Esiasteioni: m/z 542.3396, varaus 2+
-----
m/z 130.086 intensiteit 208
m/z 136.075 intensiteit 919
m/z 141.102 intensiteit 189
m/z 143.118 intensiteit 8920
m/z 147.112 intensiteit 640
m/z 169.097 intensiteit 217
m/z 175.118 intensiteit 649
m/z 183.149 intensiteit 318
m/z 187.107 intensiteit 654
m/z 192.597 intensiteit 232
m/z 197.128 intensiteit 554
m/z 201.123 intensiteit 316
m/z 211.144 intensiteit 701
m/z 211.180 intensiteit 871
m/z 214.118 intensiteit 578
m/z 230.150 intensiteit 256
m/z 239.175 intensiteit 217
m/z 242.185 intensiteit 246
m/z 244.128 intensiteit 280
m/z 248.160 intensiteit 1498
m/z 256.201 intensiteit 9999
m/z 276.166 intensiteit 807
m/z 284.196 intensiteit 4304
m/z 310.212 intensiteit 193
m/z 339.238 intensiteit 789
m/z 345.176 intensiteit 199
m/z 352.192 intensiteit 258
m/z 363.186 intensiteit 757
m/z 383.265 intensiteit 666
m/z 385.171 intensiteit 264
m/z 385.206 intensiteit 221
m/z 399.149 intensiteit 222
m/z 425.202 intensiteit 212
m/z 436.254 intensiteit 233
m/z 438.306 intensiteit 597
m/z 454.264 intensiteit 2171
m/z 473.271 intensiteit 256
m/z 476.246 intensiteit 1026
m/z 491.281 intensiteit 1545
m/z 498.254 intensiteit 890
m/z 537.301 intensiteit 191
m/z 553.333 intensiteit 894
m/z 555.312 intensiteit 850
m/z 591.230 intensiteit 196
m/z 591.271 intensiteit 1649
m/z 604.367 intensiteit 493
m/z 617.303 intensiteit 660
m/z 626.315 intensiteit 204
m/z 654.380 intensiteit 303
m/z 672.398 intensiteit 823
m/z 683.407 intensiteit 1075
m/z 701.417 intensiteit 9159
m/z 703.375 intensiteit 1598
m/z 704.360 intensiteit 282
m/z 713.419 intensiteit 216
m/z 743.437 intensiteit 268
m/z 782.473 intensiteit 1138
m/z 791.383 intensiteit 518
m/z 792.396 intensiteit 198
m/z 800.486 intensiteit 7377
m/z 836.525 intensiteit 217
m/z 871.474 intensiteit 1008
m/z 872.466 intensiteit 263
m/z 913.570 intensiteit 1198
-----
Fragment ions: y1-NH3 = 130.086, a1 = 143.118, y1 = 147.112, int(PL-CO) = 183.149, int(VP) = 197.128, int(PL) = 211.144, y2-H2O = 230.150, int(LK) = 242.185, int(KD) = 244.128, y2 = 248.160, a2 = 256.201, b2 = 284.196, int(IVP) = 310.212, int(PLK) = 339.238, y3-H2O = 345.176, y3 = 363.186, b3 = 383.265, int(VPLK) = 438.306, int(PLKD) = 454.264, y4-H2O = 473.271, y4 = 491.281, int(PLKDT) = 555.312, y5 = 604.367, y6-H2O = 683.407, y6 = 701.417, y7-H2O = 782.473, y7 = 800.486, b7 = 836.525, y8 = 913.570
Peptide: (+57.02)-IIVPLKDTK (prob. 85%)
Modified residues: carbamidomethylation on the N-terminus
Formula: C50H90N12O14
Intensity explained: 76%
Cleavages seen: 8 of 8
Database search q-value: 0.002
Order not fixed by the main ion series: none

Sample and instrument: Sample organism: Mus musculus. The sample: material: soleus muscle fiber sarcoplasm, laser-microdissected; extract: tryptic digest. The peptides come from proteins digested with trypsin. Instrument for these spectra: Q Exactive.